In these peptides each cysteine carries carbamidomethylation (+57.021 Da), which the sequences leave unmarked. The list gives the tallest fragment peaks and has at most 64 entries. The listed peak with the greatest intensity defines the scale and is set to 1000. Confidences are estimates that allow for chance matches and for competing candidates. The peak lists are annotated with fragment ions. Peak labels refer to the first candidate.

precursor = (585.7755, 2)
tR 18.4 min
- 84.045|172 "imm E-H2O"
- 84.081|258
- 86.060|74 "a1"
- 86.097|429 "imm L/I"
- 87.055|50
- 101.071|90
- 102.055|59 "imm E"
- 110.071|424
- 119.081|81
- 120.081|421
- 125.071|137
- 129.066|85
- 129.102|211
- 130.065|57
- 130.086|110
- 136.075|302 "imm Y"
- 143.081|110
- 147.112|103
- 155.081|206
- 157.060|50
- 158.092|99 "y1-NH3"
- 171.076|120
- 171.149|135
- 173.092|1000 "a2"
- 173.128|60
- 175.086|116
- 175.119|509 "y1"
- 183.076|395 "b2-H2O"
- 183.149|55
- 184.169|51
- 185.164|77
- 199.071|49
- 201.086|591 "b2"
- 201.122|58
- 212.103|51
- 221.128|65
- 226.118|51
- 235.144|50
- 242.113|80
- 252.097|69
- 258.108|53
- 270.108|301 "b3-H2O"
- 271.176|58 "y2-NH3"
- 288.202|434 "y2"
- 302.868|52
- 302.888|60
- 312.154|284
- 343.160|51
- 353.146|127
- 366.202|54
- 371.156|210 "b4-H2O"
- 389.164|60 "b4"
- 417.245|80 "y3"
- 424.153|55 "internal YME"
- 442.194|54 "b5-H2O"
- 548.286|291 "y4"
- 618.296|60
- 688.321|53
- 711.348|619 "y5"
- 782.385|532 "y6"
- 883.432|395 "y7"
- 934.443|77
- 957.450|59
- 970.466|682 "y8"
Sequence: [Delta:H(2)C(2)]-SSSTAYMELR
Estimated confidence: fairly confident
Competing matches: -
Calculated monoisotopic mass: 1169.5387 Da
Error: -1.9 ppm
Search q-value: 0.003
Precursor neutral mass: 1169.536 Da
Residues whose order the peaks leave open: S1-S2

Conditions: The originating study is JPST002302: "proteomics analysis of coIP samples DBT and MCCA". Sample species: Mus musculus. Sample details: genotype: wild type; treatment: IgG control pull-down. The protease here was trypsin. The instrument in this experiment was Q Exactive; ions were fragmented by HCD.